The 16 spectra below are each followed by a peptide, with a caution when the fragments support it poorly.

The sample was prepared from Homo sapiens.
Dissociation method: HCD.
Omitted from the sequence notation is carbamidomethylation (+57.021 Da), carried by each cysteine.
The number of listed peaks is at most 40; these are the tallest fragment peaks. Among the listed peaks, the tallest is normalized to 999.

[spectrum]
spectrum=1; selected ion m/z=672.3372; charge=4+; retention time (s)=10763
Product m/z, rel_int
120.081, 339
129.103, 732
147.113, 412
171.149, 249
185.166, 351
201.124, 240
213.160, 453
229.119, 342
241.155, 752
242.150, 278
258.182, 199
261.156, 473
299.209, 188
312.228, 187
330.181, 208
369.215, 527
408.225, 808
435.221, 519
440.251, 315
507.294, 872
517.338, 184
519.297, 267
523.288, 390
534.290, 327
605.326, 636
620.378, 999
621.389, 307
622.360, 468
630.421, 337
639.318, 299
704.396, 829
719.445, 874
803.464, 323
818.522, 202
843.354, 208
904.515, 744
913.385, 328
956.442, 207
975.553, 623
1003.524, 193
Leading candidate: KAVGYSCM(+15.99)PSNKDEDGLVVLVFNK, good, 90%
Modifications: oxidation on M8
Formula: C117H188N30O38S2
Observed mass: 2685.320 Da
Ion assignments:
620.378 y(5)
719.445 y(6)
507.294 y(4)
408.225 y(3)
129.103 y(1)-H2O
261.156 y(2)
147.113 y(1)
120.081 immonium F
913.385 b(8)
519.297 b(5)
330.181 int SNK
818.522 y(7)
299.209 b(3)
312.228 int LVV

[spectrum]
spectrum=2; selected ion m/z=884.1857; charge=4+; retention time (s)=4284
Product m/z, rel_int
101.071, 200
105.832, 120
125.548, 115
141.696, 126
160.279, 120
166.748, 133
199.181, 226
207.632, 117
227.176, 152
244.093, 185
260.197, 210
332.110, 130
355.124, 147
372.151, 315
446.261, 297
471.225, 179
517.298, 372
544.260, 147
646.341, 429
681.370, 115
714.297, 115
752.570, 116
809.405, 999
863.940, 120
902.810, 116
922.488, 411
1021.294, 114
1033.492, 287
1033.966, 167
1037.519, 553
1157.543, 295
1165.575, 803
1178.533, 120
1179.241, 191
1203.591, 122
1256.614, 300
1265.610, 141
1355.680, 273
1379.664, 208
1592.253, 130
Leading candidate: LLQGTREEDDVVSEDLVQQDVQDLYEAGELK, good, 90%
Modifications: none
Formula: C150H241N39O59
Observed mass: 3532.714 Da
Ion assignments:
809.405 y(7)
1165.575 y(10)
1037.519 y(9)
646.341 y(6)
922.488 y(8)
517.298 y(5)
372.151 int QQD
1256.614 b(11)
446.261 y(4)
1157.543 b(10)
1355.680 b(12)
199.181 a(2)
260.197 y(2)
1379.664 y(12)
101.071 immonium Q
244.093 int QD
227.176 b(2)
332.110 int SED

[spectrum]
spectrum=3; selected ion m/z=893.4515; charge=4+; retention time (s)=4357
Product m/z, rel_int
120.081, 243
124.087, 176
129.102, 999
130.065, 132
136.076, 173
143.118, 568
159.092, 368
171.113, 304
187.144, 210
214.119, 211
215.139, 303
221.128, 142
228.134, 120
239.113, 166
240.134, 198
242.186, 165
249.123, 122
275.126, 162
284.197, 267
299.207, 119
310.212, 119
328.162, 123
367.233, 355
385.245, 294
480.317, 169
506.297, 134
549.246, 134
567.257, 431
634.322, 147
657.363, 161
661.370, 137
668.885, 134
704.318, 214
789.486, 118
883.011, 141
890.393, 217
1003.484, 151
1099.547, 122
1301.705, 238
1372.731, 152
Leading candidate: GILTLKYPIEHGIITNWDDMEKIWHHTFY, good, 90%
Modifications: none
Formula: C169H244N40O44S
Observed mass: 3569.777 Da
Ion assignments:
143.118 a(2)
567.257 y(4)
159.092 immonium W
367.233 b(4)-H2O
171.113 b(2)
215.139 int LT
385.245 b(4)
284.197 b(3)
120.081 immonium F
890.393 y(6)
704.318 y(5)
187.144 int LT-CO
136.076 immonium Y
480.317 b(5)-H2O
239.113 int HT
242.186 int LK
275.126 y(4)-H2O^2+
1003.484 y(7)
221.128 int TF-CO
549.246 y(4)-H2O
506.297 int TLKY
249.123 int TF
789.486 b(7)

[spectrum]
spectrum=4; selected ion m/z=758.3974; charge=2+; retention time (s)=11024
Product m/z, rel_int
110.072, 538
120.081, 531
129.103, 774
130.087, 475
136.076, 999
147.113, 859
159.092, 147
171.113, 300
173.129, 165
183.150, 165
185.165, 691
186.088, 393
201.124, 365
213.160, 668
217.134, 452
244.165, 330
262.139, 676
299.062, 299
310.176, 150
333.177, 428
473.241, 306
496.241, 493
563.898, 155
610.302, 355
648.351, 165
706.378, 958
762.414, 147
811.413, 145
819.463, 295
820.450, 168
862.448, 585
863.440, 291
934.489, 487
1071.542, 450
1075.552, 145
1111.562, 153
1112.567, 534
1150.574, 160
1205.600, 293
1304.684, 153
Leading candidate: ISPFHDIPIYADK, firm, 99%
Modifications: none
Formula: C72H106N16O20
Observed mass: 1514.780 Da
Ion assignments:
136.076 immonium Y
706.378 y(6)
147.113 y(1)
129.103 y(1)-H2O
262.139 y(2)
110.072 immonium H
120.081 immonium F
496.241 y(4)
934.489 y(8)
130.087 y(1)-NH3
1071.542 y(9)
333.177 y(3)
201.124 b(2)
610.302 int PFHDI
819.463 y(7)
173.129 a(2)

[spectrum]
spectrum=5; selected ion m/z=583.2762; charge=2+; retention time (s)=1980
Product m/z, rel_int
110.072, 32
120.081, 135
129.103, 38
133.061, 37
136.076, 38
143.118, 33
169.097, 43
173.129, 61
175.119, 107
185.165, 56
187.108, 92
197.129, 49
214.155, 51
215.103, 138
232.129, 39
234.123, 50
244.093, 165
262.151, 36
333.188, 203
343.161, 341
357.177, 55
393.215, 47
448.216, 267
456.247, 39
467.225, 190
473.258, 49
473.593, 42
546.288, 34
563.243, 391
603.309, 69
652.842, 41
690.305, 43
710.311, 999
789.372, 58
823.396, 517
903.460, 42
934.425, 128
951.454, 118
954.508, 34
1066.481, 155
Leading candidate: VDQLFDDASR, firm, 99%
Modifications: none
Formula: C49H76N14O19
Observed mass: 1164.538 Da
Ion assignments:
710.311 y(6)
823.396 y(7)
563.243 y(5)
343.161 b(3)
448.216 y(4)
333.188 y(3)
467.225 y(8)-H2O^2+
244.093 int DQ
1066.481 y(9)
215.103 b(2)
120.081 immonium F
934.425 y(8)-NH3
951.454 y(8)
175.119 y(1)
187.108 a(2)
603.309 b(5)
357.177 int DQL
456.247 b(4)
262.151 y(2)

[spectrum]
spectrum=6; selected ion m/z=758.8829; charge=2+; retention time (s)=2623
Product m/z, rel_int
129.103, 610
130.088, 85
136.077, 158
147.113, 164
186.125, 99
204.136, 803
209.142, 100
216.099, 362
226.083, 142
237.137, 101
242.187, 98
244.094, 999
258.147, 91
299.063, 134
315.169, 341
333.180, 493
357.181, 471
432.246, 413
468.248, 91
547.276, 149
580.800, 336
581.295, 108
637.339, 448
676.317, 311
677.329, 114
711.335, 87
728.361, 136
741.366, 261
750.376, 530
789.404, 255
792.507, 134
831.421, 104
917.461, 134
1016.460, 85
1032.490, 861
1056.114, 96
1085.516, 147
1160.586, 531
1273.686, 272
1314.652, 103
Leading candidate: NELKDQIQ(+0.98)DVEGK, firm, 99%
Modifications: deamidation on Q8
Formula: C63H105N17O26
Observed mass: 1515.751 Da
Ion assignments:
244.094 b(2)
1032.490 y(9)
204.136 y(2)
129.103 y(1)-H2O
1160.586 y(10)
750.376 precursor-NH3^2+
333.180 y(3)
357.181 b(3)
637.339 y(11)^2+
432.246 y(4)
216.099 a(2)
315.169 y(3)-H2O
580.800 y(10)^2+
676.317 y(6)
789.404 y(7)
147.113 y(1)
547.276 y(5)
1085.516 b(9)
226.083 b(2)-H2O
728.361 b(6)
917.461 y(8)
186.125 y(2)-H2O
242.187 int LK
468.248 b(4)-NH3
711.335 b(6)-NH3
130.088 y(1)-NH3

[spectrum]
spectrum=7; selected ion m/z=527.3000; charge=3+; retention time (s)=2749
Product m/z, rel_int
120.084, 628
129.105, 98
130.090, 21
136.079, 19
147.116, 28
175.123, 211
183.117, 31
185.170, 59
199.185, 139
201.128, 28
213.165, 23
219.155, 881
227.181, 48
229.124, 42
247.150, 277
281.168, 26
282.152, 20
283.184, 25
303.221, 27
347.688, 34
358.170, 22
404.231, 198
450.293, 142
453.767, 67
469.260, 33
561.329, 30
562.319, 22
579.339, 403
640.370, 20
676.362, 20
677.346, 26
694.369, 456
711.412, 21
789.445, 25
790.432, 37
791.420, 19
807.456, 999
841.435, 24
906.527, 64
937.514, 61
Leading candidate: LPKSTFVLDEFKR, tentative, 60%
Observed mass: 1578.878 Da
Ion assignments:
676.362 y(11)-H2O^2+

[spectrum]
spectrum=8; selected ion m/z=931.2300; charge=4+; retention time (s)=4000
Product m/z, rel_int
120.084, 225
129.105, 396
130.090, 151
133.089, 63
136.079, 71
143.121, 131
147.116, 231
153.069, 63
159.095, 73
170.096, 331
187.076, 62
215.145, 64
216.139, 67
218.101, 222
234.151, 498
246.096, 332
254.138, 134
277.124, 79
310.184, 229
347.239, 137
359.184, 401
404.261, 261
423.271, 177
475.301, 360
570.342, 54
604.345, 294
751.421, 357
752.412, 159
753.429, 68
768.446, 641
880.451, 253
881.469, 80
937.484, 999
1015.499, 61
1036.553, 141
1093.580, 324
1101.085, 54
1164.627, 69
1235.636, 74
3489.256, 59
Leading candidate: HRDFIKNM(+15.99)ITGTSQADCAVLIVAAGVGEFEAGISK, tentative, 60%
Observed mass: 3720.891 Da
Ion assignments:
937.484 y(19)-NH3^2+
880.451 y(8)
120.084 immonium F
1235.636 y(13)

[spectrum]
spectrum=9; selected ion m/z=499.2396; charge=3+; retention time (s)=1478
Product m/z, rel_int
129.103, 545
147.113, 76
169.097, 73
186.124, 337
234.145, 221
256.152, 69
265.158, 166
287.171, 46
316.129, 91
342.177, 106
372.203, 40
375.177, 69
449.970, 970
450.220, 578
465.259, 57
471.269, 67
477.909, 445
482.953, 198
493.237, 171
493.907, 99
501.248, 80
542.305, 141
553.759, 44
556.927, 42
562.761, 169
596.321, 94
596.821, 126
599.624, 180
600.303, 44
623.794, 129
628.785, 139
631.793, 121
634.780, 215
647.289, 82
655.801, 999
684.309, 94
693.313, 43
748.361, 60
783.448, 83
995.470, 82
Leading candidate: GKWEVEEM(+15.99)KESK, firm, 99%
Modifications: oxidation on M8
Formula: C64H102N16O23S
Observed mass: 1494.697 Da
Ion assignments:
655.801 y(10)^2+
129.103 y(1)-H2O
477.909 precursor-CH4SO^3+
186.124 b(2)
234.145 y(2)
493.237 precursor-H2O^3+
562.761 y(9)^2+
631.793 b(10)^2+
647.289 y(10)-NH3^2+
995.470 y(8)
501.248 b(4)
147.113 y(1)
169.097 b(2)-NH3
375.177 y(6)-H2O^2+
748.361 precursor^2+
553.759 y(9)-H2O^2+
372.203 b(3)

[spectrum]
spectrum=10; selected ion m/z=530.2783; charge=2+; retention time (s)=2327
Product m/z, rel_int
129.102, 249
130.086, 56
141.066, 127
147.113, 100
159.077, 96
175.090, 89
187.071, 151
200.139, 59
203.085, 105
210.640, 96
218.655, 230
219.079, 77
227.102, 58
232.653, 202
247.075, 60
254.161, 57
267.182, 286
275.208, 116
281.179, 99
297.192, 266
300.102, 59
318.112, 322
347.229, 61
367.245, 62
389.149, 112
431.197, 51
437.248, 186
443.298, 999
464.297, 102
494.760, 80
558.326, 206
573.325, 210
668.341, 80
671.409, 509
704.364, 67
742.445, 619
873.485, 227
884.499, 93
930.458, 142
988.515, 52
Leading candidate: ADMALDPAKK, firm, 99%
Modifications: none
Formula: C45H78N12O15S
Observed mass: 1058.542 Da
Ion assignments:
443.298 y(4)
742.445 y(7)
671.409 y(6)
318.112 b(3)
297.192 int PAK
129.102 y(1)-H2O
873.485 y(8)
558.326 y(5)
437.248 y(8)^2+
187.071 b(2)
275.208 y(2)
389.149 b(4)
203.085 int MA
147.113 y(1)
159.077 a(2)
175.090 int MA-CO
494.760 y(9)^2+
219.079 int DM-CO
247.075 int DM
200.139 int AK
300.102 b(3)-H2O
130.086 y(1)-NH3
988.515 y(9)
431.197 int DMAL

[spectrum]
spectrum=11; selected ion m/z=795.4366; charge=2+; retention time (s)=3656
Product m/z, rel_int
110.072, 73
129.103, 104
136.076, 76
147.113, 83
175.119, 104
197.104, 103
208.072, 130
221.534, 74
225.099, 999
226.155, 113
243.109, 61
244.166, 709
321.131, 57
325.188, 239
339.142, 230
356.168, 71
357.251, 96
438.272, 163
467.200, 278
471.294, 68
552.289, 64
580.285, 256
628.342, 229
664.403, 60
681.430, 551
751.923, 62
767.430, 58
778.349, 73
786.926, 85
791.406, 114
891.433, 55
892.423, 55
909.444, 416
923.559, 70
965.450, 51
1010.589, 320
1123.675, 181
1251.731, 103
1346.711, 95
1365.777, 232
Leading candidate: SHNQLSEIPLNLPK, firm, 99%
Modifications: none
Formula: C70H116N20O22
Observed mass: 1588.859 Da
Ion assignments:
225.099 b(2)
244.166 y(2)
681.430 y(6)
909.444 b(8)
1010.589 y(9)
467.200 b(4)
580.285 b(5)
325.188 int PLN
1365.777 y(12)
339.142 b(3)
1123.675 y(10)
438.272 int IPLN
226.155 y(2)-H2O
129.103 y(1)-H2O
197.104 a(2)
1251.731 y(11)
357.251 y(3)
1346.711 b(12)
786.926 precursor-NH3^2+
147.113 y(1)
778.349 b(7)-H2O
110.072 immonium H
923.559 y(8)
471.294 y(4)
552.289 a(5)
751.923 y(13)^2+
243.109 int NQ
664.403 y(6)-NH3
321.131 b(3)-H2O
891.433 b(8)-H2O
892.423 b(8)-NH3

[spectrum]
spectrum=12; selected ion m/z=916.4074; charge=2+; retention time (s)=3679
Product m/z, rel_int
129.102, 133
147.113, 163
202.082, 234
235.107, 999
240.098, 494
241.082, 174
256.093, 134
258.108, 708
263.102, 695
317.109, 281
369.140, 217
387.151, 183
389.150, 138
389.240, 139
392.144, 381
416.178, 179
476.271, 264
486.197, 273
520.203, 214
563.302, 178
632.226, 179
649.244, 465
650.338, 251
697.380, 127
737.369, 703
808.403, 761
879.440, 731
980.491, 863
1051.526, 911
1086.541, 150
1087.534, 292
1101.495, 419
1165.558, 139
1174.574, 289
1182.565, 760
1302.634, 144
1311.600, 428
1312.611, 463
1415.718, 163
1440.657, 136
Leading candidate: DFEQEMATAASSSSLEK as its M+1 isotope, good, 90%
Modifications: none
Formula: C75H119N19O32S
Observed mass: 1830.800 Da (M+1 peak)
Ion assignments:
235.107 a(2)
1051.526 y(11)
980.491 y(10)
808.403 y(8)
1182.565 y(12)
879.440 y(9)
258.108 int EQ
737.369 y(7)
263.102 b(2)
240.098 int EQ-H2O
649.244 b(5)
1312.611 y(13) isotope
1311.600 y(13)
392.144 b(3)
476.271 y(4)
650.338 y(6)
369.140 int EQE-H2O
520.203 b(4)
387.151 int EQE
563.302 y(5)
147.113 y(1)
389.240 y(3)
389.150 int QEM
129.102 y(1)-H2O

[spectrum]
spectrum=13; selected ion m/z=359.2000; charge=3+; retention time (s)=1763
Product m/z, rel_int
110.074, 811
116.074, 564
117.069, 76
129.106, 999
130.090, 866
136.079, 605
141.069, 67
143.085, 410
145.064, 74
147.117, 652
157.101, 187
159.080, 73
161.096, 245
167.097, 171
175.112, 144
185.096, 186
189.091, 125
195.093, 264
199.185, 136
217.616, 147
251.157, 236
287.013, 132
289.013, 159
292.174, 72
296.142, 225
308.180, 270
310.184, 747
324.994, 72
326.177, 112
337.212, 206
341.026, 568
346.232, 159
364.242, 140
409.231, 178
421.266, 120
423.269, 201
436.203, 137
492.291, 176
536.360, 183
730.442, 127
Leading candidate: (+42.01)-TTTGHLIYK, tentative, 60%
Observed mass: 1074.578 Da
Ion assignments: -

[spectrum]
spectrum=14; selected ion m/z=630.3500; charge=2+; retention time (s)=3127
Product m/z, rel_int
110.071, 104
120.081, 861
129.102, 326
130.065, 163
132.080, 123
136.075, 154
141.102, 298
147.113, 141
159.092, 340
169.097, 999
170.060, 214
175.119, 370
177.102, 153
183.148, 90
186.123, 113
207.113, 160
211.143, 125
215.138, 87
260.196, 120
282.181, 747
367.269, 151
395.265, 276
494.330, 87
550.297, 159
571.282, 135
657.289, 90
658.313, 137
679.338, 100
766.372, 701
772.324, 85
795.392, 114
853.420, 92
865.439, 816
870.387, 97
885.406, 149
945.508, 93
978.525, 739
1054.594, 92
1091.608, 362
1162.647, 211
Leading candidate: PAILVSEFLDR, firm, 99%
Modifications: none
Formula: C58H94N14O17
Observed mass: 1258.685 Da
Ion assignments:
169.097 b(2)
120.081 immonium F
865.439 y(7)
282.181 b(3)
978.525 y(8)
766.372 y(6)
175.119 y(1)
1091.608 y(9)
141.102 a(2)
395.265 b(4)
1162.647 y(10)
550.297 y(4)
367.269 a(4)
679.338 y(5)
494.330 b(5)

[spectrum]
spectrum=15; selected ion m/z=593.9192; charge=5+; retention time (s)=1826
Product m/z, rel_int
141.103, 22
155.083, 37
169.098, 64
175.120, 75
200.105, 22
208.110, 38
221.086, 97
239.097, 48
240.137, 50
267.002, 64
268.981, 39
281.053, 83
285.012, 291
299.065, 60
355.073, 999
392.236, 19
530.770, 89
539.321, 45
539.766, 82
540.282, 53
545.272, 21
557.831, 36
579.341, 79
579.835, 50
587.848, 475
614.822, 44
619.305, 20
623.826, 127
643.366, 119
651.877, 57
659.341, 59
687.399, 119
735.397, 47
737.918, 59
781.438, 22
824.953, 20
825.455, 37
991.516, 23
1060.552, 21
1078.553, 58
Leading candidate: PGGGGGPVRAGGASPAASSTAQPPTQHRLVAR, good, 90%
Modifications: none
Formula: C124H205N45O40
Observed mass: 2964.560 Da
Ion assignments:
587.848 y(10)^2+
623.826 b(16)^2+
687.399 y(12)^2+
643.366 y(11)-NH3^2+
530.770 b(14)-H2O^2+
579.341 y(10)-NH3^2+
175.120 y(1)
169.098 int PA
737.918 y(13)^2+
659.341 b(17)^2+
1078.553 b(14)
651.877 y(11)^2+
240.137 int PAA
735.397 b(9)
539.321 y(9)^2+
614.822 b(16)-H2O^2+
155.083 b(2)
825.455 y(15)^2+ isotope
991.516 b(13)
200.105 int AQ
781.438 y(14)^2+
141.103 int PA-CO
824.953 y(15)^2+
392.236 y(10)^3+

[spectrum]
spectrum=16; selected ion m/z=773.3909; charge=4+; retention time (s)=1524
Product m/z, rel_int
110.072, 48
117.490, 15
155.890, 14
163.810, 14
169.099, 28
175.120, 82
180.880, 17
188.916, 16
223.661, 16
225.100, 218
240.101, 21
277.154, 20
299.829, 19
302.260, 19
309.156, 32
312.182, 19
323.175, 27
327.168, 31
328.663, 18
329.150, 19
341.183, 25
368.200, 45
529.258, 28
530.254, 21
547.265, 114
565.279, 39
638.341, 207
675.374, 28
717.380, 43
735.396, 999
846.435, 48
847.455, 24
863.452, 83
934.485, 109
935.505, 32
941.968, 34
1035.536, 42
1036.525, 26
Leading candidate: HSPKDPGGGGGPVRAGGASPAASSTAQPPTQHR, good, 90%
Modifications: none
Formula: C128H204N46O44
Observed mass: 3089.534 Da
Ion assignments:
735.396 y(6)
225.100 b(2)
638.341 y(5)
547.265 b(5)-H2O
934.485 y(8)
863.452 y(7)
175.120 y(1)
846.435 y(7)-NH3
110.072 immonium H
368.200 y(6)^2+
717.380 y(6)-H2O
1035.536 y(9)
565.279 b(5)
309.156 int PTQ-H2O
327.168 int PTQ
169.099 int PA
323.175 int QPP
341.183 int PKD
312.182 y(2)